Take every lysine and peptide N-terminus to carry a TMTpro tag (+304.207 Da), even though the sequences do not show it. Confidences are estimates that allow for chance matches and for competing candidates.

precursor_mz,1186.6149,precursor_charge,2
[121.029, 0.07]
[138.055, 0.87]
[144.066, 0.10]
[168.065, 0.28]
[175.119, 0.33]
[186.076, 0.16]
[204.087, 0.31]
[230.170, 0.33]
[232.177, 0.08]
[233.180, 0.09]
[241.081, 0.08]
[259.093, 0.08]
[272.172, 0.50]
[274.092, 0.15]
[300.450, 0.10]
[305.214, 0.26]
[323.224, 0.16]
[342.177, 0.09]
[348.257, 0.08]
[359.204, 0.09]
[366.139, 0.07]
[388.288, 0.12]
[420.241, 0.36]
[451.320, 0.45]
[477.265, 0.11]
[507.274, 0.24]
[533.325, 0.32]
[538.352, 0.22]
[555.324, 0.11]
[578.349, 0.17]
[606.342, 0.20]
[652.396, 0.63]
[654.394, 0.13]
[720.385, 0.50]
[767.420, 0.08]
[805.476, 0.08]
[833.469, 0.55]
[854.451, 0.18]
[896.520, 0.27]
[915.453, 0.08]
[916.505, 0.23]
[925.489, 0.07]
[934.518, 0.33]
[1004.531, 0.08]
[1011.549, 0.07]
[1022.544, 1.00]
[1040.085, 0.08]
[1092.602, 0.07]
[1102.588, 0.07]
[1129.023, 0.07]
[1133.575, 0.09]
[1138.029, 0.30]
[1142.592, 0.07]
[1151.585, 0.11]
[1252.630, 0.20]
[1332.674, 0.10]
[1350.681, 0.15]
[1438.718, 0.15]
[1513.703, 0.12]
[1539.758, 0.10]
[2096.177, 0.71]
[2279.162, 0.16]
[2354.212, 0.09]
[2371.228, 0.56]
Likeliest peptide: DSVNLTWTEPASDGGSK, firm, 99%
Molecular formula: C90[13C]14H164N22[15N]4O36
Theoretical neutral mass: 2371.2153 Da
Precursor mass error: -0.0 ppm
Bond coverage: 15 of 16
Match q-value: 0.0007
Protein: Titin (TTN, Q8WZ42)
Position in protein: 32063-32079
Species: Homo sapiens
Residues the ladder does not order: none
Marked peaks: 451.320 -> y1, 538.352 -> y2, 652.396 -> y4, 767.420 -> y5, 854.451 -> y6, 925.489 -> y7, 1022.544 -> y8, 1151.585 -> y9, 1252.630 -> y10, 1438.718 -> y11, 1539.758 -> y12, 420.241 -> b1, 507.274 -> b2, 606.342 -> b3, 720.385 -> b4, 833.469 -> b5, 934.518 -> b6, 1350.681 -> b9, 1004.531 -> y8-H2O, 1133.575 -> y9-H2O, 916.505 -> b6-H2O, 1102.588 -> b7-H2O, 1332.674 -> b9-H2O, 578.349 -> a3, 805.476 -> a5, 305.214 -> whole tag

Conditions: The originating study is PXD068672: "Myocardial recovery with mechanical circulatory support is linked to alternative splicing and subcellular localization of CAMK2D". Sampled organism(s): Homo sapiens. The study looks for molecular signatures of myocardial recovery after left ventricular assist device (LVAD) support in heart failure. Paired pre- and post-LVAD left ventricular samples from responders and non-responders, plus non-failing control hearts, were profiled by TMTpro quantitative proteomics and phosphoproteomics. Recorded for this sample: material: left ventricular myocardium. The digestion used trypsin. MS instrument: Q Exactive HF-X. Multiply charged fragments may be listed at their singly charged m/z, since the data were charge-deconvoluted.